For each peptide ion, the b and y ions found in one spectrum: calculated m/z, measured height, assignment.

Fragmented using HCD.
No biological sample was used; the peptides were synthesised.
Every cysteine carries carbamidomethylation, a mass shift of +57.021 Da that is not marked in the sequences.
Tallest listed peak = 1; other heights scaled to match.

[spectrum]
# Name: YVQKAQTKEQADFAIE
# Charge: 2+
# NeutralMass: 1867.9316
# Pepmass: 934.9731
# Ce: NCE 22
#ProductMz,Intensity,assignment
148.060,0.07,y1
261.145,0.09,y2
391.198,0.06,b3
479.250,0.07,y4
590.330,0.07,b5
695.852,0.15,b12^2+
718.388,0.11,b6
769.386,0.17,b13^2+
793.373,0.06,y7
803.907,0.14,y14^2+
804.904,0.64,b14^2+
819.436,0.09,b7
861.446,1.00,b15^2+
1151.558,0.08,y10
1350.654,0.07,y12

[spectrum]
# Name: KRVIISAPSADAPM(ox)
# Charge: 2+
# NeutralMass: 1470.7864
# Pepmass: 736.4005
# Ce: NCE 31
#ProductMz,Intensity,assignment
166.053,0.09,y1
263.106,1.00,y2
334.143,0.09,y3
384.272,0.01,b3
433.285,0.01,b8^2+
497.356,0.01,b4
512.319,0.01,b10^2+
520.207,0.01,y5
569.833,0.05,b11^2+
605.351,0.05,b12^2+
610.440,0.04,b5
653.878,0.02,b13^2+
697.472,0.01,b6
704.292,0.05,y7
768.509,0.11,b7
865.562,0.01,b8
952.594,0.01,b9
1023.631,0.03,b10
1138.658,0.23,b11
1209.695,0.42,b12

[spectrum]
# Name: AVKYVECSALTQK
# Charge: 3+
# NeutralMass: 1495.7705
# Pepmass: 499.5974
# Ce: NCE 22
#ProductMz,Intensity,assignment
147.113,0.05,y1
171.113,0.16,b2
245.155,0.03,y4^2+
275.171,0.04,y2
280.674,0.04,y5^2+
281.173,0.02,b5^2+
299.208,0.01,b3
324.190,0.06,y6^2+
345.695,0.15,b6^2+
376.219,0.26,y3
404.205,0.26,y7^2+
425.710,0.12,b7^2+
462.271,0.03,b4
468.726,0.06,y8^2+
469.226,0.08,b8^2+
489.303,0.50,y4
504.745,0.05,b9^2+
560.340,0.39,y5
561.340,0.25,b5
599.792,0.03,y10^2+
611.810,0.02,b11^2+
647.372,0.55,y6
663.840,1.00,y11^2+
690.382,0.25,b6
713.374,0.11,y12^2+
807.403,0.27,y7
850.413,0.06,b7
936.445,0.02,y8
937.445,0.07,b8
1008.482,0.07,b9
1035.514,0.01,y9
1198.577,0.01,y10